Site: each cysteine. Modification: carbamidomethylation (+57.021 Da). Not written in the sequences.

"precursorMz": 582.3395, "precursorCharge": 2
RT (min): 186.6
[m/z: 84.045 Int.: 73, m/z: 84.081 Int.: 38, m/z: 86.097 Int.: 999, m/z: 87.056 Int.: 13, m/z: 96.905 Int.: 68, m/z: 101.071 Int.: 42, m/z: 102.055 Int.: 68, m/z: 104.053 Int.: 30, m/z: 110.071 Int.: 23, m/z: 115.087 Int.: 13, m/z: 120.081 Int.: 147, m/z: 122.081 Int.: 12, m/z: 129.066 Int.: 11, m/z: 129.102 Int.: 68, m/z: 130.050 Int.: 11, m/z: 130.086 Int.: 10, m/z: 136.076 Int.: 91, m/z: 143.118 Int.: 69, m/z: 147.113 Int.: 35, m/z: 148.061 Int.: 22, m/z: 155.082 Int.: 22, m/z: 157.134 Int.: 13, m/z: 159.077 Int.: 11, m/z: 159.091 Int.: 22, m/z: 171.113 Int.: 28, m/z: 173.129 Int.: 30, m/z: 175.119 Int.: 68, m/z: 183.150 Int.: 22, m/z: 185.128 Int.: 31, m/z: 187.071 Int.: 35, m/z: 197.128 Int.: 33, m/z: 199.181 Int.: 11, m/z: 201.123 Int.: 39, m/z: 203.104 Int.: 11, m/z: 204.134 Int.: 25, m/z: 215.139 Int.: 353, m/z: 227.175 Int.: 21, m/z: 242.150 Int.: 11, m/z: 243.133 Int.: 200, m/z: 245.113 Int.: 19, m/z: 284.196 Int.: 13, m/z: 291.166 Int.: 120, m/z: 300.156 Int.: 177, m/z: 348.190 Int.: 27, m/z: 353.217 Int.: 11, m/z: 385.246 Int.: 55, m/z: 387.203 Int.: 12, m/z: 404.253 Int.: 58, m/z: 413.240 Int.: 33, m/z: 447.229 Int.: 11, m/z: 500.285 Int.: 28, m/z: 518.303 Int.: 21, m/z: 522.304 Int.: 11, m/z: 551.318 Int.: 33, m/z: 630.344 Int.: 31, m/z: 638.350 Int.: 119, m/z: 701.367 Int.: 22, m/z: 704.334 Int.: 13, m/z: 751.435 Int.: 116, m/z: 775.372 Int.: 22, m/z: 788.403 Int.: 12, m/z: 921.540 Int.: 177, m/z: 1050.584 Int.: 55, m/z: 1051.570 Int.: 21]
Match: IEGLLSFISGK - 0.85; alternatively LEGLLSFISGK - 0.15
Molecular formula: C54H90N12O16 | Mass error: +4.0 ppm | Order taken from the database: none
What each peak is, taking the likeliest candidate: 86.097: immonium L/I, 215.139: a2, 243.133: b2, 921.540: y9, 300.156: b3, 120.081: immonium F, 291.166: y3, 638.350: y6, 751.435: y7, 84.045: immonium E-18, 143.118: internal GL-28, 129.102: y1-18, 102.055: immonium E, 404.253: y4, 385.246: a4, 1050.584: y10, 201.123: internal LS, 84.081: immonium K-17, 147.113: y1, 187.071: internal EG, 551.318: y5, 413.240: b4, 173.129: internal LS-28, 171.113: internal GL, 348.190: internal LSF, 204.134: y2, 227.175: internal LL, 284.196: internal GLL, 199.181: internal LL-28, 159.077: internal EG-28, 130.086: y1-17

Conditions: The protein sample was treated with trypsin for digestion. Instrument: Q Exactive (fragmentation by HCD).